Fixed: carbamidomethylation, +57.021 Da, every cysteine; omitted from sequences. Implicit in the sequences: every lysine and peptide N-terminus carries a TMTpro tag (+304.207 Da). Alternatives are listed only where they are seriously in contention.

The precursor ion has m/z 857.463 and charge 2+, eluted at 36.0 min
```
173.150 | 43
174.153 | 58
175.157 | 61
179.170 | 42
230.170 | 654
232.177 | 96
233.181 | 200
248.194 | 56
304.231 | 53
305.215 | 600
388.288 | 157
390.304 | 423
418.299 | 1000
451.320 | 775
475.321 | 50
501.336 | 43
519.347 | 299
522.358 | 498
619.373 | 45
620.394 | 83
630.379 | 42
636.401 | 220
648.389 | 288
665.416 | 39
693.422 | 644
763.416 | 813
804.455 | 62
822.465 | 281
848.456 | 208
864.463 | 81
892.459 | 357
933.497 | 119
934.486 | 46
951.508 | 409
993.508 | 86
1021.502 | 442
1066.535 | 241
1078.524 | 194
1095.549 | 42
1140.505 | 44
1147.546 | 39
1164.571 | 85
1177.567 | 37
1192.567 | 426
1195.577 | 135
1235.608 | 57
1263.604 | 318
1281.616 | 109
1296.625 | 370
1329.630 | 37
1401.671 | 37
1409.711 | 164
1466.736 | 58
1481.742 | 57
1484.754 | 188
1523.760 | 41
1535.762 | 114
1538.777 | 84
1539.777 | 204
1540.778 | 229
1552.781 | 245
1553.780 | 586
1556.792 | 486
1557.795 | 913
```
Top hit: LTEDEEGNAK (99%)
Modified residues: only the fixed ones
Formula: C60[13C]14H122N14[15N]4O27
Intensity explained: 65%
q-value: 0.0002
Residues the ladder does not order: none
Assignments:
451.320,y1
522.358,y2
636.401,y3
693.422,y4
822.465,y5
951.508,y6
1066.535,y7
1195.577,y8
1296.625,y9
418.299,b1
519.347,b2
648.389,b3
763.416,b4
892.459,b5
1021.502,b6
1078.524,b7
1192.567,b8
1263.604,b9
619.373,y3-NH3
804.455,y5-H2O
933.497,y6-H2O
934.486,y6-NH3
1177.567,y8-H2O
501.336,b2-H2O
630.379,b3-H2O
390.304,a1
620.394,a3
864.463,a5
993.508,a6
1164.571,a8
1235.608,a9
848.456,p-H2O++
305.215,tag ion

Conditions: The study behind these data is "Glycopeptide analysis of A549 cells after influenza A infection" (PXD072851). Recorded for this sample: organism: Homo sapiens; influenza A virus; strain: A549; material: cells; fraction: F13. Digest: trypsin. Peptides were fragmented with HCD.